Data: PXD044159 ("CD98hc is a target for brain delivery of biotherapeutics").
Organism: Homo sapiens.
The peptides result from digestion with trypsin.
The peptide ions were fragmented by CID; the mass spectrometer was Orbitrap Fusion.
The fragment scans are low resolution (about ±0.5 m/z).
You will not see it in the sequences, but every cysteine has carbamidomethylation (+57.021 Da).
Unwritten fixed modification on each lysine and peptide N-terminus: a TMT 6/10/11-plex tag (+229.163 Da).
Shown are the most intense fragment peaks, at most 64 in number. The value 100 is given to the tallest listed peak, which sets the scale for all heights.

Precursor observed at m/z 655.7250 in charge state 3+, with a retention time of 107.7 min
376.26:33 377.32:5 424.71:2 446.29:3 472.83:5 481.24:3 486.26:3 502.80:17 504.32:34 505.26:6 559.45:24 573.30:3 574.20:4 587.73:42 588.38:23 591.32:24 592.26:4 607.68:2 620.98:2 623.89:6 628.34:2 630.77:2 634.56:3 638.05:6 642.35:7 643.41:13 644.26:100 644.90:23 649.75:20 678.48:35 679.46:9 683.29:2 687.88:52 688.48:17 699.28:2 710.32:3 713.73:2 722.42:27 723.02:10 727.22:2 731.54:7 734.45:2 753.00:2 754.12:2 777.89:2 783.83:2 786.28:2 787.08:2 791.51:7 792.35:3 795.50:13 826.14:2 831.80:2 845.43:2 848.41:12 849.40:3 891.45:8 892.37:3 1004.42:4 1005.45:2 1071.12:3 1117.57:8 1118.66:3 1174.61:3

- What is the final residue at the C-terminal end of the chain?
  That is lysine (K).

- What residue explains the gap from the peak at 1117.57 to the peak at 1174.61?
  Spacing 57.04 -> glycine (G), residue mass 57.02.

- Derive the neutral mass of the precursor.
  1964.153 Da = 3 × (m/z − 1.00728).

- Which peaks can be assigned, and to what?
  m/z 376.26: y(1)
m/z 377.32: y(1) 13C
m/z 446.29: b(7)++
m/z 481.24: y(7)++
m/z 486.26: y(2)-H2O
m/z 502.80: b(8)++
m/z 504.32: y(2)
m/z 559.45: b(9)++
m/z 573.30: y(3)-H2O
m/z 587.73: b(10)++ or y(9)++
m/z 591.32: y(3)
m/z 592.26: y(3) 13C
m/z 644.26: b(11)++
m/z 649.75: p-H2O+++
m/z 678.48: y(4)
m/z 679.46: y(4) 13C
m/z 687.88: b(12)++
m/z 722.42: b(13)-H2O++
m/z 731.54: b(13)++
m/z 791.51: y(5)
m/z 795.50: b(14)++
m/z 848.41: y(6)
m/z 849.40: y(6) 13C
m/z 891.45: b(7)
m/z 892.37: b(7) 13C
m/z 1004.42: b(8)
m/z 1005.45: b(8) 13C
m/z 1117.57: b(9)
m/z 1118.66: b(9) 13C
m/z 1174.61: b(10)

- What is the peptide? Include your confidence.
  TTTTTGVLLGISSQK (0.99)

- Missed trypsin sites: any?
  The peptide contains none.